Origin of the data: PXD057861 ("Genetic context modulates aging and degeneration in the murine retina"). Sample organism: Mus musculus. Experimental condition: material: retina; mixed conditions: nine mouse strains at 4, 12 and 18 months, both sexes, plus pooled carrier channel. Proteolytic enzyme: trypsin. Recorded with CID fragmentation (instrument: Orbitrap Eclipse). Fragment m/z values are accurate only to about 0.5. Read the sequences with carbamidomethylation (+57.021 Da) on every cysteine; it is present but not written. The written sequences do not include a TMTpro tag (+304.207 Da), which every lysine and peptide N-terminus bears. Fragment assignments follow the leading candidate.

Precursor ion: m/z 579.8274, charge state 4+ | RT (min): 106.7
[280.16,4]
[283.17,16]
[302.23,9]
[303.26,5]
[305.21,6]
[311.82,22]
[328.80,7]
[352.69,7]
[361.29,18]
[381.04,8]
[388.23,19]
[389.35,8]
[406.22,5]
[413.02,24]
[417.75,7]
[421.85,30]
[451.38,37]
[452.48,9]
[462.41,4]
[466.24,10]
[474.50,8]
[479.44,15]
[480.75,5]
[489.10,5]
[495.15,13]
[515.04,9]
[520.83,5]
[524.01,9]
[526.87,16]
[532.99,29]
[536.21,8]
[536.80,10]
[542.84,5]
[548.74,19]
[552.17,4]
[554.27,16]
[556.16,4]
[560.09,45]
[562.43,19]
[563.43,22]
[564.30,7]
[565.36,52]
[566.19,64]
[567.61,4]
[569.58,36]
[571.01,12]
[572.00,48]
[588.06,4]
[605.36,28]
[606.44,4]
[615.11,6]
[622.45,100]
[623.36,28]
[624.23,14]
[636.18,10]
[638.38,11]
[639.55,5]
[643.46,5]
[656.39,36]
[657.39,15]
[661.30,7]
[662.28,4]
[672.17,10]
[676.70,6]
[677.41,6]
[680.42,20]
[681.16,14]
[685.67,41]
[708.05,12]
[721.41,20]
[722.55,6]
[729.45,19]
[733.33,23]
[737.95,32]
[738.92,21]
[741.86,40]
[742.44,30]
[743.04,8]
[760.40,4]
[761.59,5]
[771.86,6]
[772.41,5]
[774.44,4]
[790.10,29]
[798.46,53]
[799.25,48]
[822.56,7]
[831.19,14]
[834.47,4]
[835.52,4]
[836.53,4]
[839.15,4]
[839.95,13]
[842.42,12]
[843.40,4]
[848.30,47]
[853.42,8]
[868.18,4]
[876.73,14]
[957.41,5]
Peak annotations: 451.38 y_1+ +K | 565.36 y_2+ +N | 622.45 y_3+ +G | 311.82 y_3++ | 721.41 y_4+ +V | 361.29 y_4++ | 524.01 y_7++ +VIL | 588.06 y_8++ +Q | 680.42 y_10++ +NA | 737.95 y_11++ +D | 831.19 y_12++ +W | 406.22 b_1+ +T | 656.39 b_3+ +YS | 842.42 b_4+ +W | 572.00 b_7++ +DNA | 636.18 b_8++ +Q | 685.67 b_9++ +V | 741.86 b_10++ +I | 798.46 b_11++ +L | 848.30 b_12++ +V | 876.73 b_13++ +G | 638.38 b_3-H2O+ | 452.48 y_1+ M+1 | 639.55 b_3-H2O+ M+1 | 657.39 b_3+ M+1 | 722.55 y_4+ M+1 | 843.40 b_4+ M+1
Candidate: TYSWDNAQVILVGNK
Certainty: 0.50
Alternatives: TYSWDNAQVLLVGNK (0.50)
Observed mass: 2315.280 Da